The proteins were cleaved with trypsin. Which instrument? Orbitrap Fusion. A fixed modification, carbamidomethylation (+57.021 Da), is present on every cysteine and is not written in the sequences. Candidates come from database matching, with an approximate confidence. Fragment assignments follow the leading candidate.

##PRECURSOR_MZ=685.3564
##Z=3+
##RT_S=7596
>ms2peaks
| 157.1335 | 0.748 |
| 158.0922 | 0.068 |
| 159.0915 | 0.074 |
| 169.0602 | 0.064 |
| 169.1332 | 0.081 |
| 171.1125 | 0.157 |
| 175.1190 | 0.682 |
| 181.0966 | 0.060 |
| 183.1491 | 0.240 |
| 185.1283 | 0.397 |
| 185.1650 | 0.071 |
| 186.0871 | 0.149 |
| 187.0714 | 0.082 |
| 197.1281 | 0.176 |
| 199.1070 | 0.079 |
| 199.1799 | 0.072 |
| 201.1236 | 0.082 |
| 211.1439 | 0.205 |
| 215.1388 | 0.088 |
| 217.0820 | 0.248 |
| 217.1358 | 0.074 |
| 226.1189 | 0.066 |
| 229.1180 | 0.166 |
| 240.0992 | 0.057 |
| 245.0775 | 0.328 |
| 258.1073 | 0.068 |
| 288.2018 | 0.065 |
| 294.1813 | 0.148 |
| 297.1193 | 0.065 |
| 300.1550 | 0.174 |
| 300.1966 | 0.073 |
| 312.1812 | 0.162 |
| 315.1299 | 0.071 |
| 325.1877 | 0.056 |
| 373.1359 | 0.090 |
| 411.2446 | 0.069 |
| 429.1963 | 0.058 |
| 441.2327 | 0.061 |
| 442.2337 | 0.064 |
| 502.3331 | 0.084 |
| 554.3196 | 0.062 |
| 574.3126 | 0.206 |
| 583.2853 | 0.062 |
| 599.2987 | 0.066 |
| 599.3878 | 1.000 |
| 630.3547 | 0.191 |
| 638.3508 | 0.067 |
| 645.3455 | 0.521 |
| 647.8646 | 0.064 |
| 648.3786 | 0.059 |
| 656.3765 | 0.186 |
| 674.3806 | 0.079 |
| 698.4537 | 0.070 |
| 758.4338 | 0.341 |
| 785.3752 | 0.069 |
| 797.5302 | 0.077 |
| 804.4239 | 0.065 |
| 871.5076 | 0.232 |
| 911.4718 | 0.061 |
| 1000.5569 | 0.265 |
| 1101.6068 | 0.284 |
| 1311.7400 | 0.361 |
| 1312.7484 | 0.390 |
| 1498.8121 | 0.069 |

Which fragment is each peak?
175.1190 -> y(1) +R | 312.1812 -> y(2) +H | 411.2446 -> y(3) +V | 574.3126 -> y(4) +Y | 645.3455 -> y(5) +A | 758.4338 -> y(6) +L | 871.5076 -> y(7) +L | 1000.5569 -> y(8) +E | 1101.6068 -> y(9) +T | 1311.7400 -> y(11) +PL | 656.3765 -> y(11)(2+) | 185.1283 -> b(2) +AL | 300.1550 -> b(3) +D | 429.1963 -> b(4) +E | 158.0922 -> y(1)-17 | 647.8646 -> y(11)-17(2+) | 804.4239 -> y(14)-18(2+) | 157.1335 -> a(2) | 169.0602 -> int. GE-18 | 183.1491 -> int. PL-28 | 186.0871 -> int. QG | 187.0714 -> int. GE | 197.1281 -> int. LT-18 | 201.1236 -> int. LD-28 | 211.1439 -> int. PL | 215.1388 -> int. LT | 217.0820 -> int. DE-28 | 229.1180 -> int. LD | 240.0992 -> int. EQ-18 | 245.0775 -> int. DE | 258.1073 -> int. EQ | 297.1193 -> int. EQG-18 | 315.1299 -> int. EQG | 373.1359 -> int. DEQ | 441.2327 -> int. EPLT | 554.3196 -> int. PLTEL | 1312.7484 -> y(11)+i

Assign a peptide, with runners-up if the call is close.
#1 ALDEQGEPLTELLAYVHR: 0.99